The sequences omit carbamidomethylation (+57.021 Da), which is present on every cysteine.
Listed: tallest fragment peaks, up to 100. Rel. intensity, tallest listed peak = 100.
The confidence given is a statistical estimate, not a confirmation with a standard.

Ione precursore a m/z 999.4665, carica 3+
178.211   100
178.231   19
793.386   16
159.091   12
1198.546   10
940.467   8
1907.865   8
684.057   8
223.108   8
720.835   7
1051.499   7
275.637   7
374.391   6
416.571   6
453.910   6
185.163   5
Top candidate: EAWEEEQEVAELLK[GG]EEFPAWYEK, 60%
Precursor neutral mass: 2995.378 Da
Fragment annotation: imm(W) = 159.091, y10(2+) = 720.835, y6 = 793.386, y7 = 940.467, y8-H2O = 1051.499, y9 = 1198.546

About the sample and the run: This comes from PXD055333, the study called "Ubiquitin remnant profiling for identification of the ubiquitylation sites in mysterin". The analysed material came from Homo sapiens. Sample conditions: strain: HEK293T; material: cells; genotype: mysterin RING finger mutant (H4014N) overexpression; extract: K-ε-GG ubiquitin remnant peptide enrichment. Digestion was done with trypsin. Note that the data were acquired on Orbitrap Fusion Lumos with HCD fragmentation.